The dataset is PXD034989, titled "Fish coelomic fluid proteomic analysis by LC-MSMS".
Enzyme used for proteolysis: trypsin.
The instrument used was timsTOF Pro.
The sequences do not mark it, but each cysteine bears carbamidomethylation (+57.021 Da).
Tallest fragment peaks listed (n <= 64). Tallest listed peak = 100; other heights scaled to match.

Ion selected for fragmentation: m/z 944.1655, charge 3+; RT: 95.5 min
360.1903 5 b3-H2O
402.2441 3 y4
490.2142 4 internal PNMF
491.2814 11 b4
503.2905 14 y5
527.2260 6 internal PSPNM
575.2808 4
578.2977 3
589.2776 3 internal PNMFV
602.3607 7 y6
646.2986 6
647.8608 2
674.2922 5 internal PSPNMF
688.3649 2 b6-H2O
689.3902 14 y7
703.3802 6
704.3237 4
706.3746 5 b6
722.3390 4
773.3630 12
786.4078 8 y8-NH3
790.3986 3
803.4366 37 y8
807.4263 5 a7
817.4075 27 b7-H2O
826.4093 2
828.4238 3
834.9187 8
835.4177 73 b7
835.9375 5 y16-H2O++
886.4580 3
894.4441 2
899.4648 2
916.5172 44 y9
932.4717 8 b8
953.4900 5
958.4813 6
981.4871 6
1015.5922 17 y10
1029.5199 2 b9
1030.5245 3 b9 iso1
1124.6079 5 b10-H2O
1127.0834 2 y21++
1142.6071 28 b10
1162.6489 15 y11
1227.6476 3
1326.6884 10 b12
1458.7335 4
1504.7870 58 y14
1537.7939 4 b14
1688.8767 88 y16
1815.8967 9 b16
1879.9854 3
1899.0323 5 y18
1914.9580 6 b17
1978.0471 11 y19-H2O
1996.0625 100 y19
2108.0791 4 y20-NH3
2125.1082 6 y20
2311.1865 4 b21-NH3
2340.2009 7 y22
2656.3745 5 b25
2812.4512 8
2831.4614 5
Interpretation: YTILSQEPPLPSPNMFVINSVTGGIR 99%
Chemical formula: C128H204N32O38S; Calculated mass: 2829.4735 Da; Precursor mass error: +0.4 ppm; Share of listed intensity explained: 87%; Cleavages seen: 18 of 25; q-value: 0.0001; Observed mass: 2829.475 Da